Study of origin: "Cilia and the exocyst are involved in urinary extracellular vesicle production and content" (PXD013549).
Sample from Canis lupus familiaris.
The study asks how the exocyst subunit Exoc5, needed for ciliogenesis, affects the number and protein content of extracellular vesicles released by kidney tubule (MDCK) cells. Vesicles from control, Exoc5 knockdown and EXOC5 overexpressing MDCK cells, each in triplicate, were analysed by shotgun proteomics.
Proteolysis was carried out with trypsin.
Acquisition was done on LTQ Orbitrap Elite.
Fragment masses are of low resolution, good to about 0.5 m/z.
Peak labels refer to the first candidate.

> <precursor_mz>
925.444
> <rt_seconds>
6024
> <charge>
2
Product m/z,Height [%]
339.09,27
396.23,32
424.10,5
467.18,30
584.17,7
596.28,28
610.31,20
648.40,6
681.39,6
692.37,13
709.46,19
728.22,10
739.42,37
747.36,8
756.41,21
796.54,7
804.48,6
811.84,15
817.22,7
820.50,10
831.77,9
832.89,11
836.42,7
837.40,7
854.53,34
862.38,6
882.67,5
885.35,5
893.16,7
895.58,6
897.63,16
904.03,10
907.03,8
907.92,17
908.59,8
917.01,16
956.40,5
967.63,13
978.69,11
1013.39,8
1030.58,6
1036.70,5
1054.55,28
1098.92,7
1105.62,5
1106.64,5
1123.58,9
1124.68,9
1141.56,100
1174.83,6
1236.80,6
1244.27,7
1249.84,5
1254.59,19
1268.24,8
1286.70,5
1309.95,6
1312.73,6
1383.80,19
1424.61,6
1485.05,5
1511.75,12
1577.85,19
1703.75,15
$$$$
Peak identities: 610.31 is y4, 739.42 is y5 +E, 854.53 is y6 +D, 967.63 is y7 +I, 1054.55 is y8 +S, 1141.56 is y9 +S, 1254.59 is y10 +I, 1383.80 is y11 +E, 728.22 is y12 2+ +A, 1511.75 is y13 +G, 756.41 is y13 2+, 820.50 is y14 2+ +Q, 339.09 is b3 +(-17.03)-QVQ, 396.23 is b4 +G, 467.18 is b5 +A, 596.28 is b6 +E, 709.46 is b7 +I, 796.54 is b8 +S, 1703.75 is b15, 836.42 is y6-H2O, 837.40 is y6-NH3, 1036.70 is y8-H2O, 1123.58 is y9-H2O, 1124.68 is y9-NH3, 1236.80 is y10-H2O, 747.36 is y13-H2O 2+, 978.69 is b10-H2O, 681.39 is a7, 692.37 is b7-NH3 or y11 2+
Peptide call: (-17.03)-QVQGAEISSIDEFC(+57.02)RK
Estimated probability: 99%
Other contenders: none close
Modified residues: cyclisation to pyroglutamate on the N-terminus and carbamidomethylation on C14 | Formula: C78H124N22O28S | Monoisotopic mass: 1848.8676 Da | Share of listed intensity explained: 67% | Protein match: Vacuolar protein sorting-associated protein 28 homolog (VPS28, A0A8C0TAV5) | Protein positions: 83-98 | Species: Canis lupus